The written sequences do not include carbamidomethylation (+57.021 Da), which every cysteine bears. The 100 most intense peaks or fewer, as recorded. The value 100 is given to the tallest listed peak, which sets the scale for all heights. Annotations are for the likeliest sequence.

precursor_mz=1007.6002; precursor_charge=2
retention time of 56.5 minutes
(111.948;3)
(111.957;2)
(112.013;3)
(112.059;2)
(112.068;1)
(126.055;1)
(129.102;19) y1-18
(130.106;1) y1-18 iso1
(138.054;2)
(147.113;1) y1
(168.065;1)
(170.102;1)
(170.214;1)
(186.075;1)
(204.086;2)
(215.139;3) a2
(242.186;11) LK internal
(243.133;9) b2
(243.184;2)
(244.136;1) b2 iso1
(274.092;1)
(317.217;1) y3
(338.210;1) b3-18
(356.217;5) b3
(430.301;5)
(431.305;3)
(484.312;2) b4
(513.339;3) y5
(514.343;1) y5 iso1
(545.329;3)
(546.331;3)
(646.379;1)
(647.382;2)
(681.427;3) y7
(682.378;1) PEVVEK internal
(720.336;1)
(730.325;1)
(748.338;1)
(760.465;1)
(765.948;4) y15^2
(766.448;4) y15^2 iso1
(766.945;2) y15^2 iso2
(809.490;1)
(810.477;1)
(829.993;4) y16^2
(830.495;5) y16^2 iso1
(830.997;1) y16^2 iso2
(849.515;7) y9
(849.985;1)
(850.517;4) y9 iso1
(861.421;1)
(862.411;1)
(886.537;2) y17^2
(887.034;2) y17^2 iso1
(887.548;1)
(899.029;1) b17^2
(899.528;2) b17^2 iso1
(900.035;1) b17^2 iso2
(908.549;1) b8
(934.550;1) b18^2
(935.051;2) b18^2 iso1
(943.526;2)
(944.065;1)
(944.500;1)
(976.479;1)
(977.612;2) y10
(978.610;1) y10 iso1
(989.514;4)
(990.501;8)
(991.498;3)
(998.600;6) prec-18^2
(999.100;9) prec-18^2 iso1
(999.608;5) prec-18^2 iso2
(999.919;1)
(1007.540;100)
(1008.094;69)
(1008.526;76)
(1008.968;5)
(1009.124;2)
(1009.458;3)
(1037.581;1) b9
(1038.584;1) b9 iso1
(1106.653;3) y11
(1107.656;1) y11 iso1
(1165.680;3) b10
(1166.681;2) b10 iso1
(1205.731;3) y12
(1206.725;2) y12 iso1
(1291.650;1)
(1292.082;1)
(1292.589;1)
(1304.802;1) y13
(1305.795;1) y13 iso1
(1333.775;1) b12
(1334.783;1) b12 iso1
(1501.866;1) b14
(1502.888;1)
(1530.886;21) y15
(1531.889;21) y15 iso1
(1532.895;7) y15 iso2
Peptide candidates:
  EILKPEVVEKPAPAPVVAK	firm
Chemical formula: C94H160N22O26 | Precursor mass error: -0.8 ppm | Intensity explained: 37%

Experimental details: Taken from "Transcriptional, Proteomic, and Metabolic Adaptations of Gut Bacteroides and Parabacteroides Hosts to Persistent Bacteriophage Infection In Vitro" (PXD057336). Proteolysis was carried out with trypsin. Spectra from Orbitrap Exploris 480, fragmentation method HCD.